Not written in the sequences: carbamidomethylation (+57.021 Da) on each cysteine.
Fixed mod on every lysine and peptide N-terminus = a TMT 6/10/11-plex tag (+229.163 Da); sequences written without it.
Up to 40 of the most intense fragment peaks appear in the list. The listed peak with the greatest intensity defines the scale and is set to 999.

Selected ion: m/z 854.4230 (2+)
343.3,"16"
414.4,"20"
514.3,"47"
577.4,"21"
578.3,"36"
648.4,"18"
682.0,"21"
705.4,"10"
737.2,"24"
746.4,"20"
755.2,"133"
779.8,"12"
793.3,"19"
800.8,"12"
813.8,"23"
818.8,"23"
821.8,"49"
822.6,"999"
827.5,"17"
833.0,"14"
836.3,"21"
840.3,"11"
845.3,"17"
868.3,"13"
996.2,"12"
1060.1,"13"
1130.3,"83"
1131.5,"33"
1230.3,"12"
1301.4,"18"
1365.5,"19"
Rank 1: IAYAGYFDQQM(ox)R (very high)
Mods: oxidation on M11
Elemental formula: C74[13C]4H115N18[15N]O22S
Cleavages seen: 2 of 11
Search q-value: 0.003
Source protein: Cytoplasmic dynein 1 heavy chain 1 (DYNC1H1, Q14204)
Residues: 3514-3525
Observed mass: 1706.831 Da
Cleavage: one end was not made by the enzyme
Residues the ladder does not order: I1-Y3, A4-D8, Q9-R12
Identified fragments:
* 1130.3 = b8
* 578.3 = y4
* 577.4 = b3

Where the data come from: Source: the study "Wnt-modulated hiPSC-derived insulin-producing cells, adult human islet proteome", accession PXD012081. Organism: Homo sapiens. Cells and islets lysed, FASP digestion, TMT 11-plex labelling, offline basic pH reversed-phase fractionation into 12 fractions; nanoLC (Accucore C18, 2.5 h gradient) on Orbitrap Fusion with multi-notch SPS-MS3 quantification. The sample: run type: fraction series; material: hiPSC-derived pancreatic endocrine cells and adult pancreatic islets (mixed in TMT pool); extract: basic pH reversed-phase peptide fraction. Digest: trypsin. Precursors were fragmented using CID; instrument: Orbitrap Fusion. Fragments were measured at unit resolution, so match them within 0.5 m/z.